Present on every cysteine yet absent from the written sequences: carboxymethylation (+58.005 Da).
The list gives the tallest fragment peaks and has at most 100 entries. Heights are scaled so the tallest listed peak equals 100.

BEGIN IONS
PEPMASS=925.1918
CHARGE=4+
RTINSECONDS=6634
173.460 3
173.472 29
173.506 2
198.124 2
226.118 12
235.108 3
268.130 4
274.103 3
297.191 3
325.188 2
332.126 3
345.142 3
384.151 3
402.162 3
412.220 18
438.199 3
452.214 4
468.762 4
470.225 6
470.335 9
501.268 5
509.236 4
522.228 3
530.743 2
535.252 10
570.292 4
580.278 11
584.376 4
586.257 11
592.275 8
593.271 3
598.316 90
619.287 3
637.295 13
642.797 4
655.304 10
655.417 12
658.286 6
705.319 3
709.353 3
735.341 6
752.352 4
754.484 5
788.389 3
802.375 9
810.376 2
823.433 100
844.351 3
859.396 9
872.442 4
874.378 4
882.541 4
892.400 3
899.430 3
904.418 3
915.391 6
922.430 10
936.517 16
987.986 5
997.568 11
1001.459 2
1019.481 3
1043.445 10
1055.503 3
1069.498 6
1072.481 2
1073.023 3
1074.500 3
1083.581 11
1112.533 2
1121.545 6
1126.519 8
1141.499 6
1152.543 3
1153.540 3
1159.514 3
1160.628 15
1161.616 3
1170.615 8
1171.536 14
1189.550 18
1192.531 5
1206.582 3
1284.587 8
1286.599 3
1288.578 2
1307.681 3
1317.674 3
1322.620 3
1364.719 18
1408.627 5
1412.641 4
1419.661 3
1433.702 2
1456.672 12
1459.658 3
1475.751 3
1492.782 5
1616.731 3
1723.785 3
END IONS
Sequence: TGDAGPVGPP[+15.9949]GPP[+15.9949]GPP[+15.9949]GPP[+15.9949]GPPSGGFDFSFLPQPPQEK
Confidence: likely, 70%
Runners-up: none of these (unlikely, 30%)
Observed mass: 3696.738 Da
Fragment matches:
* 198.124 = internal-PQ-CO
* 226.118 = internal-PQ
* 235.108 = internal-FS
* 268.130 = internal-GPP[+15.9949]
* 274.103 = b3
* 325.188 = internal-AGPV
* 345.142 = b4
* 384.151 = b5-H2O
* 402.162 = b5
* 412.220 = y7++
* 438.199 = internal-P[+15.9949]GPP[+15.9949]G
* 452.214 = internal-PPQE
* 468.762 = y8++
* 501.268 = y4
* 509.236 = internal-P[+15.9949]GPPSG
* 535.252 = internal-PP[+15.9949]GPP[+15.9949]G
* 580.278 = b7-H2O
* 598.316 = y5
* 637.295 = b8-H2O
* 655.304 = b8
* 709.353 = y6-NH3
* 752.352 = b9
* 823.433 = y7
* 904.418 = b11-H2O
* 922.430 = b11
* 936.517 = y8
* 987.986 = y18++
* 1019.481 = b12
* 1073.023 = y20++
* 1083.581 = y9
* 1112.533 = y21-H2O++
* 1121.545 = y21++
* 1170.615 = y10
* 1171.536 = b14-H2O
* 1189.550 = b14
* 1206.582 = y23++
* 1286.599 = b15
* 1317.674 = y11
* 1456.672 = b17
* 1723.785 = b20

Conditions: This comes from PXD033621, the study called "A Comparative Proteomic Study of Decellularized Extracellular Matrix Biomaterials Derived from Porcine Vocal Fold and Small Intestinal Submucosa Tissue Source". Sample species: Sus scrofa. Vocal fold dECM made by NaCl lysis, nuclease and isopropanol washes, then cryomilling. Lysates run as a single stacking gel band, reduced with DTT, alkylated with iodoacetic acid, trypsin digested. Nano-LC C18 3 h gradient, Orbitrap Fusion, HCD top speed. enzyme=trypsin. Run on Orbitrap Fusion.